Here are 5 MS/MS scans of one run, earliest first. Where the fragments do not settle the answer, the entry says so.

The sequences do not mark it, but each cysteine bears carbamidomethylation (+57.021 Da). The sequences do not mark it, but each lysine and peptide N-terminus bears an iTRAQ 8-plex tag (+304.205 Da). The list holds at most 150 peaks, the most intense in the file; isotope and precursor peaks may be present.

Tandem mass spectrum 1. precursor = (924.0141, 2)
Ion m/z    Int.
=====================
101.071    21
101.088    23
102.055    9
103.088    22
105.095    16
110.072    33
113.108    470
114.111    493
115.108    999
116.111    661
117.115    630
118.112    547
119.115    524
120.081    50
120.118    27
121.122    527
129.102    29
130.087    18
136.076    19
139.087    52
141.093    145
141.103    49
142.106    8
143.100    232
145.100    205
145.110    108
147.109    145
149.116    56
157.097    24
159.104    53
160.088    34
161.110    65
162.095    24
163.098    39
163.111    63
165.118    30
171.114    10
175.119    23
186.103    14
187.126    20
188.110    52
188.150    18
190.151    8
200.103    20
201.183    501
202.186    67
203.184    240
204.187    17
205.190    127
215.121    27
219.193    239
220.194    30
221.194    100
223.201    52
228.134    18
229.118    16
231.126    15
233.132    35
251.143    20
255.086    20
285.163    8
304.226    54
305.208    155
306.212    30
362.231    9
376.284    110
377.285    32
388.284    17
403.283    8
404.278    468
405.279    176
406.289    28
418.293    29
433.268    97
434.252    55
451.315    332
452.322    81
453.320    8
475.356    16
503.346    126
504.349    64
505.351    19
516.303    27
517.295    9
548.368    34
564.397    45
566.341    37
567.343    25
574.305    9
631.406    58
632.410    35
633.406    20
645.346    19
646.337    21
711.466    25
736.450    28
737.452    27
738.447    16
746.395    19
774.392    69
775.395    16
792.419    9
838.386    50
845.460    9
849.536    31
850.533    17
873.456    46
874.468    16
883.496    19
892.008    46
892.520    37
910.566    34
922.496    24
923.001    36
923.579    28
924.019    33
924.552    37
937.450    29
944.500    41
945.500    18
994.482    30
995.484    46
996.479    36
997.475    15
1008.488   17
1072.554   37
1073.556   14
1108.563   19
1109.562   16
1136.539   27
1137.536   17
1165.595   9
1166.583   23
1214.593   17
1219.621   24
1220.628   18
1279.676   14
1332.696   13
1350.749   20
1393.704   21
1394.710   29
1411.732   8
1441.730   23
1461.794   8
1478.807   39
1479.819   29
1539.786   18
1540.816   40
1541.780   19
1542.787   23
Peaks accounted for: 451.315 is y1 +K, 564.397 is y2 +L, 711.466 is y3 +F, 910.566 is y5 +AQ, 433.268 is b1 +Q, 838.386 is b4 +M(+15.99)EQ(+0.98), 937.450 is b5 +V, 1008.488 is b6 +A, 1136.539 is b7 +Q, 1350.749 is y9-CH4SO, 516.303 is b2-CH4SO, 645.346 is b3-CH4SO, 774.392 is b4-CH4SO, 873.456 is b5-CH4SO, 1072.554 is b7-CH4SO, 1219.621 is b8-CH4SO, 1332.696 is b9-CH4SO, 892.008 is precursor-CH4SO++, 101.071 is Imm-Q, 102.055 is Imm-E, 305.208 is tag ion, 113.108 is tag reporter, 114.111 is tag reporter, 115.108 is tag reporter, 116.111 is tag reporter, 117.115 is tag reporter, 118.112 is tag reporter, 119.115 is tag reporter, 120.118 is tag reporter, 121.122 is tag reporter, 306.212 is tag ion 13C, 452.322 is y1 13C, 775.395 is b4-CH4SO 13C, 874.468 is b5-CH4SO 13C, 1073.556 is b7-CH4SO 13C, 1137.536 is b7 13C, 1220.628 is b8-CH4SO 13C
Proposed peptide: QM(+15.99)EQ(+0.98)VAQFLK (0.55) / Q(+0.98)M(+15.99)EQVAQFLK (0.05) / other (0.40)
Too few site-determining ions to place the modification firmly.
Measured neutral mass: 1846.014 Da

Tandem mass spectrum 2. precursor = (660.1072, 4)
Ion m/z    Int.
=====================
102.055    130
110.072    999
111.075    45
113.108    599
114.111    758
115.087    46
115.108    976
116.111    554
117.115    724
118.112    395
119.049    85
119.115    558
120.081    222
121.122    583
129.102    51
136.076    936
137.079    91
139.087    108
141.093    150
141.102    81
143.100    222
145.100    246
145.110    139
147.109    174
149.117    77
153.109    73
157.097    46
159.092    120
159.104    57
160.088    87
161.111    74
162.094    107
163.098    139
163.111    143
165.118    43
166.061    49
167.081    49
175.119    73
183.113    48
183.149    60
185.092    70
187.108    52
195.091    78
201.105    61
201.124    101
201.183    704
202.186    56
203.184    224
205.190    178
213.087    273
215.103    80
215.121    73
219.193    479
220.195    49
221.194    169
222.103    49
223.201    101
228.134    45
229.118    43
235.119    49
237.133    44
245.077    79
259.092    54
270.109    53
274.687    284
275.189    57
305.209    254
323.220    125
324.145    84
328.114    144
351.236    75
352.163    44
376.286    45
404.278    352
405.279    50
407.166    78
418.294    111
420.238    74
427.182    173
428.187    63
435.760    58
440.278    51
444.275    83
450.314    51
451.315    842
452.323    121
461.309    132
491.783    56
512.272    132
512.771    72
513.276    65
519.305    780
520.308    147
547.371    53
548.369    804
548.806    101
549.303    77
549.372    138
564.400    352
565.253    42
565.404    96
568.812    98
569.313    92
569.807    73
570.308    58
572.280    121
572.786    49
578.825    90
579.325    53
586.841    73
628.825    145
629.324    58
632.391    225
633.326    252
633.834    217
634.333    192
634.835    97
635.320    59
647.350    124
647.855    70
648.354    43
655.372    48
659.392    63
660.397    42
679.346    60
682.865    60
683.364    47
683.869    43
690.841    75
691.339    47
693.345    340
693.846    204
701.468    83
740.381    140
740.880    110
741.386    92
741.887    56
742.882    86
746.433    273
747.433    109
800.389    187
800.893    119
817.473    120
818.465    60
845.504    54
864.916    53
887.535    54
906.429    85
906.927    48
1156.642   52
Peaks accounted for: 451.315 is y1 +K, 564.400 is y2 +L, 701.468 is y3 +H, 351.236 is y3++, 887.535 is y4 +W, 444.275 is y4++, 1156.642 is y7 +GPD, 578.825 is y7++, 647.350 is y8++ +H, 404.278 is b1 +V, 519.305 is b2 +D, 632.391 is b3 +I, 746.433 is b4 +N, 817.473 is b5 +A, 740.381 is b11++, 547.371 is y2-NH3, 435.760 is y4-NH3++, 569.807 is y7-H2O++, 376.286 is a1, 270.109 is int GPD, 352.163 is int DVH, 407.166 is int HGPD, 427.182 is int PDVD, 110.072 is Imm-H, 159.092 is Imm-W, 113.108 is tag reporter, 114.111 is tag reporter, 115.108 is tag reporter, 116.111 is tag reporter, 117.115 is tag reporter, 118.112 is tag reporter, 119.115 is tag reporter, 121.122 is tag reporter, 111.075 is Imm-H 13C, 405.279 is b1 13C, 428.187 is int PDVD 13C, 520.308 is b2 13C, 565.404 is y2 13C, 570.308 is y7-H2O++ 13C, 579.325 is y7++ 13C, 647.855 is y8++ 13C, 648.354 is y8++ 13C2, 740.880 is b11++ 13C, 741.386 is b11++ 13C2, 741.887 is b11++ 13C3, 747.433 is b4 13C
Proposed peptide: VDINAPDVDVHGPDWHLK isolated at M+2 (0.99)
Calculated mass: 2634.4016 Da
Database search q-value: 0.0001
Species: Homo sapiens
Measured neutral mass: 2636.400 Da (M+2 peak)
Order not shown by the fragments: P6-V10, G12-D14

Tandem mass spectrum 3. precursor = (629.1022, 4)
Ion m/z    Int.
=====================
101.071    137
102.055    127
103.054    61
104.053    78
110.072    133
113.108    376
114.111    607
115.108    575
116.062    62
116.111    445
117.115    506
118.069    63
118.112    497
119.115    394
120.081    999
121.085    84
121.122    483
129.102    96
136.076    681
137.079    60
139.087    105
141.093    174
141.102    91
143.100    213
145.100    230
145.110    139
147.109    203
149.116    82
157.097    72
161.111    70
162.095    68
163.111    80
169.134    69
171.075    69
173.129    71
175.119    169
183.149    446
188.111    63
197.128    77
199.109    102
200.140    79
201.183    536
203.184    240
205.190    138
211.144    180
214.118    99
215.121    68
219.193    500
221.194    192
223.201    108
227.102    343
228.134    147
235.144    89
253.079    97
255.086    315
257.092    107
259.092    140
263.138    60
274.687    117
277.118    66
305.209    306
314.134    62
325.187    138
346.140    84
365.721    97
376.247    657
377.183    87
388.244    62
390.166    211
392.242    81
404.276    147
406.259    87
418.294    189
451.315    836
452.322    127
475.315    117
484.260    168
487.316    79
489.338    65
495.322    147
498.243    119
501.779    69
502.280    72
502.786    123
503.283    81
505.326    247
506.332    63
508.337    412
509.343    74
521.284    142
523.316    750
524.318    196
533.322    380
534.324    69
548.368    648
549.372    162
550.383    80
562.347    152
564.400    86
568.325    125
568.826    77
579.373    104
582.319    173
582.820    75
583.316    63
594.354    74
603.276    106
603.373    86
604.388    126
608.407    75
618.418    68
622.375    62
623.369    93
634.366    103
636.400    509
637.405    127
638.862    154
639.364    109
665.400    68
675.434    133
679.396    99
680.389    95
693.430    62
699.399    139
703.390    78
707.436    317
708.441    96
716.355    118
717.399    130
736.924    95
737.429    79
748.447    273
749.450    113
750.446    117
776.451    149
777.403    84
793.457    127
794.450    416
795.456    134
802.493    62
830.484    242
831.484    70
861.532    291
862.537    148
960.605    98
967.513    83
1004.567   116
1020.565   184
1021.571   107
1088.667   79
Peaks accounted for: 451.315 is y1 +K, 508.337 is y2 +G, 623.369 is y3 +N(+0.98), 680.389 is y4 +G, 1004.567 is y7 +PIN, 502.786 is y7++, 376.247 is b1 +A, 523.316 is b2 +F, 636.400 is b3 +L, 707.436 is b4 +A, 1020.565 is b7 +SPE, 777.403 is y5-NH3, 776.451 is b5-H2O, 495.322 is a2, 608.407 is a3, 314.134 is int SPE, 325.187 is int NLP, 377.183 is int YVN, 390.166 is int PEY, 603.276 is int PEYVN, 716.355 is int PEYVNL, 102.055 is Imm-E, 136.076 is Imm-Y, 305.209 is tag ion, 113.108 is tag reporter, 114.111 is tag reporter, 115.108 is tag reporter, 116.111 is tag reporter, 117.115 is tag reporter, 118.112 is tag reporter, 119.115 is tag reporter, 121.122 is tag reporter, 137.079 is Imm-Y 13C, 452.322 is y1 13C, 503.283 is y7++ 13C, 509.343 is y2 13C, 524.318 is b2 13C, 637.405 is b3 13C, 708.441 is b4 13C, 1021.571 is b7 13C
Proposed peptide: AFLASPEYVNLPINGN(+0.98)GK (0.95)
Calculated mass: 2512.3787 Da
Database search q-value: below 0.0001
Species: Homo sapiens
Measured neutral mass: 2512.380 Da
Order not shown by the fragments: S5-E7, Y8-L11, P12-N14

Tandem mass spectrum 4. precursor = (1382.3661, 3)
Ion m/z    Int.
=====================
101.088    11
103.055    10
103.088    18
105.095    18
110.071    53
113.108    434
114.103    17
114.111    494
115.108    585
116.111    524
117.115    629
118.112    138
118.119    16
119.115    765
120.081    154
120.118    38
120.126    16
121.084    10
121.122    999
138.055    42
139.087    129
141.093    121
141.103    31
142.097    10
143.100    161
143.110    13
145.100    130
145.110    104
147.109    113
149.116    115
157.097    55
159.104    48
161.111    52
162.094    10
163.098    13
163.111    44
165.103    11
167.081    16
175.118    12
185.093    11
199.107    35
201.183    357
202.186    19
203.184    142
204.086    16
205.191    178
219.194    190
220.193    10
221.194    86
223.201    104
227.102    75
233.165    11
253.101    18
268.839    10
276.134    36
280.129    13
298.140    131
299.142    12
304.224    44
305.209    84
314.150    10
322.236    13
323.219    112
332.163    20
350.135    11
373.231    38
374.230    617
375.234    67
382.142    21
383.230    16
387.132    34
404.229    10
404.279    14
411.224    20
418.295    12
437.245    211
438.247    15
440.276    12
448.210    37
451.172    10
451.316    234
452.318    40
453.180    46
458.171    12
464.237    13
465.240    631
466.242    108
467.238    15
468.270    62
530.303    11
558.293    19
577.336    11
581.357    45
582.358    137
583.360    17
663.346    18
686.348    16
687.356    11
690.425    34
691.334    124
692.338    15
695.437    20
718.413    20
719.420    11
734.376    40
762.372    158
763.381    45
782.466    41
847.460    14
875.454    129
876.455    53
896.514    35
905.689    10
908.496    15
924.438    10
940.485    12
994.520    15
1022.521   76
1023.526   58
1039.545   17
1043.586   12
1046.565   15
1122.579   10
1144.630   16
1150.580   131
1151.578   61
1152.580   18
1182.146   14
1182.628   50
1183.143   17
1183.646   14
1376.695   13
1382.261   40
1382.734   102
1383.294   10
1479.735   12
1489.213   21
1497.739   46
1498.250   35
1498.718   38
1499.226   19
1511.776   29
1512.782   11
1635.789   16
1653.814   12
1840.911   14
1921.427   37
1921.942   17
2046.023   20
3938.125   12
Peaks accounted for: 451.316 is y1 +K, 582.358 is y2 +M, 695.437 is y3 +I, 782.466 is y4 +S, 896.514 is y5 +N, 1043.586 is y6 +F, 1144.630 is y7 +T, 1511.776 is y10 +HET, 994.520 is b5, 663.346 is b8++ +ALF, 383.230 is y4-NH3++, 847.460 is b4-H2O, 940.485 is b13-H2O++, 110.071 is Imm-H, 305.209 is tag ion, 113.108 is tag reporter, 114.103 is tag reporter, 114.111 is tag reporter, 115.108 is tag reporter, 116.111 is tag reporter, 117.115 is tag reporter, 118.112 is tag reporter, 118.119 is tag reporter, 119.115 is tag reporter, 120.118 is tag reporter, 121.122 is tag reporter, 452.318 is y1 13C, 583.360 is y2 13C, 1512.782 is y10 13C
Proposed peptide: FRCPEALFQPSFLGMESCGIHETTFNSIMK isolated at M+2 (0.85) / other (0.15)
Calculated mass: 4142.0347 Da
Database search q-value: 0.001
Measured neutral mass: 4144.076 Da (M+2 peak)
Order not shown by the fragments: F1-E5, A6-F8, Q9-I20, H21-T23

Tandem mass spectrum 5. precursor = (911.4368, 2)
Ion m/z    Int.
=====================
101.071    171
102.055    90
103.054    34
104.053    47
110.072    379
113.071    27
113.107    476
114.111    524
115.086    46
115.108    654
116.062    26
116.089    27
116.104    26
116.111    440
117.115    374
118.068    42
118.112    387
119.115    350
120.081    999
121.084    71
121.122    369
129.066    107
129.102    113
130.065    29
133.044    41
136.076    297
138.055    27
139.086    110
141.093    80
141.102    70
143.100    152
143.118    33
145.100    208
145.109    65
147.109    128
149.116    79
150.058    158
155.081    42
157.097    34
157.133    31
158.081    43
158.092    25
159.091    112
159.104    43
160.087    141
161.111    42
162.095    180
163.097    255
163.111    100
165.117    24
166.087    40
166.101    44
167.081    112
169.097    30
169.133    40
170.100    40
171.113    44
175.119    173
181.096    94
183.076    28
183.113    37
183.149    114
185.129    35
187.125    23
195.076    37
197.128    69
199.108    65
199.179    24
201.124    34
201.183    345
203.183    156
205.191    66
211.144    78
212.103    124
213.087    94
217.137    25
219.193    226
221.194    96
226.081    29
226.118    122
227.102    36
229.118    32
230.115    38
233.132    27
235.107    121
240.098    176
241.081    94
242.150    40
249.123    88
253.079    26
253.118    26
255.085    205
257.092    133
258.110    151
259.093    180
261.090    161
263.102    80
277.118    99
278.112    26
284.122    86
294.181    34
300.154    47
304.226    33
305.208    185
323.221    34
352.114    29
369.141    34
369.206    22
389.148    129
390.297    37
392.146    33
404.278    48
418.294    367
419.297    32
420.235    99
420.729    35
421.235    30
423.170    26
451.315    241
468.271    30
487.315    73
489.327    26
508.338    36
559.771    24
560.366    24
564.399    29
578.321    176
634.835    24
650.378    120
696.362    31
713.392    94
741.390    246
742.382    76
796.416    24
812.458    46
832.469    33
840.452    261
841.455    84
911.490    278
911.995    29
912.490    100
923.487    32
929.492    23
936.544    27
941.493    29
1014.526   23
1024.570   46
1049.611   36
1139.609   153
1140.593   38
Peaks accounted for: 150.058 is y1 +M, 418.294 is b1 +L, 578.321 is b2 +C, 741.390 is b3 +Y, 840.452 is b4 +V, 1024.570 is b6 +AL, 1139.609 is b7 +D, 261.090 is y2-H2O, 389.148 is y3-H2O, 390.297 is a1, 713.392 is a3, 812.458 is a4, 300.154 is int ALD, 392.146 is int DFE, 423.170 is int CYV, 101.071 is Imm-Q, 102.055 is Imm-E, 104.053 is Imm-M, 133.044 is Imm-C(cam), 136.076 is Imm-Y, 113.107 is tag reporter, 114.111 is tag reporter, 115.108 is tag reporter, 116.104 is tag reporter, 116.111 is tag reporter, 117.115 is tag reporter, 118.112 is tag reporter, 119.115 is tag reporter, 121.122 is tag reporter, 419.297 is b1 13C, 841.455 is b4 13C
Proposed peptide: LCYVALDFEQEM (0.99)
Calculated mass: 1820.8632 Da
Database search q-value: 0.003
Measured neutral mass: 1820.859 Da
Order not shown by the fragments: A5-L6, F8-E11

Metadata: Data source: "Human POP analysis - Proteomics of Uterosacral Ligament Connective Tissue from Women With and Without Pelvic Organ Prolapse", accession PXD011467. Sample: Homo sapiens. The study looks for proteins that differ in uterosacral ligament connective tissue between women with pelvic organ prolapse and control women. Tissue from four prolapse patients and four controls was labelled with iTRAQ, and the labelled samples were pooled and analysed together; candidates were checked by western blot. Recorded for this sample: material: uterosacral ligament connective tissue. Digestion of the proteins employed trypsin. The instrument used was Q Exactive.